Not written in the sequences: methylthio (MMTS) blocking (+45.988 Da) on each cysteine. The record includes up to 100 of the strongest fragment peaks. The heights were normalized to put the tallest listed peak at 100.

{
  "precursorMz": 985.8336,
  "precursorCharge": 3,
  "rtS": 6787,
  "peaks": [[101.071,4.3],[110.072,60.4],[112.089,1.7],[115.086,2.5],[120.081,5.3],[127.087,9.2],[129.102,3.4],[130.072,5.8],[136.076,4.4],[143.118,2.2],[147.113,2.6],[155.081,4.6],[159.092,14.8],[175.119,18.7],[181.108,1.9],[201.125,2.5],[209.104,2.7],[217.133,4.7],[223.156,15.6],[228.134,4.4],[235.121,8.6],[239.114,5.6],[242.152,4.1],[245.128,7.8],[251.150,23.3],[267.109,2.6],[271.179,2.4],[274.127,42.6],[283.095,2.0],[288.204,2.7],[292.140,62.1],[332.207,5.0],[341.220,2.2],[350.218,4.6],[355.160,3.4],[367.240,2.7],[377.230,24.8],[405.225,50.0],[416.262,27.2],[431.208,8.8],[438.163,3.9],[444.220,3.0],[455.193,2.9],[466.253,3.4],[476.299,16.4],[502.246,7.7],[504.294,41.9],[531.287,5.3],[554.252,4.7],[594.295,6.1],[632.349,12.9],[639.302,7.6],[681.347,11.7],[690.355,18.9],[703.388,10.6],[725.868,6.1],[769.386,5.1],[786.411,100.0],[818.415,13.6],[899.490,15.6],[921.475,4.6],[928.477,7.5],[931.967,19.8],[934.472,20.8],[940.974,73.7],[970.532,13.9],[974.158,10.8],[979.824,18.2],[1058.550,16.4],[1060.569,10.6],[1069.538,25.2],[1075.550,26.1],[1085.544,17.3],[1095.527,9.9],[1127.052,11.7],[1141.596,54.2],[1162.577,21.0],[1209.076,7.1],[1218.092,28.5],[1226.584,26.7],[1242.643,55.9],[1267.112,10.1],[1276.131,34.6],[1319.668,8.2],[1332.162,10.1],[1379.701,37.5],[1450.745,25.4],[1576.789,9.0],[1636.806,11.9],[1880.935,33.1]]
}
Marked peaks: 175.119 = y1 +R, 288.204 = y2 +I, 416.262 = y3 +Q, 531.287 = y4 +D, 786.411 = y7 +PSA, 899.490 = y8 +I, 970.532 = y9 +A, 1141.596 = y11 +GN, 1242.643 = y12 +T, 1379.701 = y13 +H, 690.355 = y13++, 1450.745 = y14 +A, 725.868 = y14++, 1636.806 = y15 +W, 1880.935 = y17 +PF, 940.974 = y17++, 1069.538 = y20++ +GTV, 1127.052 = y21++ +D, 1162.577 = y22++ +A, 1276.131 = y24++ +VQ, 934.472 = y26+++ +HL, 155.081 = b2 +GP, 292.140 = b3 +H, 405.225 = b4 +L, 504.294 = b5 +V, 632.349 = b6 +Q, 703.388 = b7 +A, 818.415 = b8 +D, 1075.550 = b11 +GTV, 1319.668 = b13 +PF, 1576.789 = b15 +WA, 1085.544 = b21++, 271.179 = y2-NH3, 769.386 = y7-NH3, 681.347 = y13-H2O++, 931.967 = y17-H2O++, 1218.092 = y23-NH3++, 274.127 = b3-H2O, 127.087 = a2, 377.230 = a4, 476.299 = a5, 979.824 = precursor-H2O+++, 181.108 = int(AH-CO), 201.125 = int(TV), 209.104 = int(AH), 217.133 = int(PF-CO), 223.156 = int(HL-CO), 228.134 = int(VQ), 235.121 = int(PH), 239.114 = int(HT), 242.152 = int(QI), 245.128 = int(PF), 251.150 = int(HL), 341.220 = int(LVQ), 350.218 = int(HLV), 431.208 = int(PFW), 502.246 = int(PFWA), 639.302 = int(PFWAH), 101.071 = immonium Q, 110.072 = immonium H, 120.081 = immonium F, 159.092 = immonium W
Hits:
1. GPHLVQADGTVPFWAHTGNAIPSADQIR [99%]
Calculated mass: 2954.4787 Da | Precursor error: +0.1 ppm | Share of listed intensity explained: 88% | Bond coverage: 20 of 27 | Source protein: Lectin, mannose binding 1 like (LMAN1L, Q5F3E6) | Location: 47-74 | Organism: Gallus gallus | Order not fixed by the main ion series: G1-P2, G9-V11, P12-F13, G18-N19, P22-A24

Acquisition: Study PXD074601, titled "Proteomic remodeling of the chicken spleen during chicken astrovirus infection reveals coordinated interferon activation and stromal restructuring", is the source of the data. The sample was prepared from Gallus gallus. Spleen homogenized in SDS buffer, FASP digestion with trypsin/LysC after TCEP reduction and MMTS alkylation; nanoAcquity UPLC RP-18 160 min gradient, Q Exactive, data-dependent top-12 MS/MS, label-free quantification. Protease used: trypsin. Note that the instrument was Q Exactive.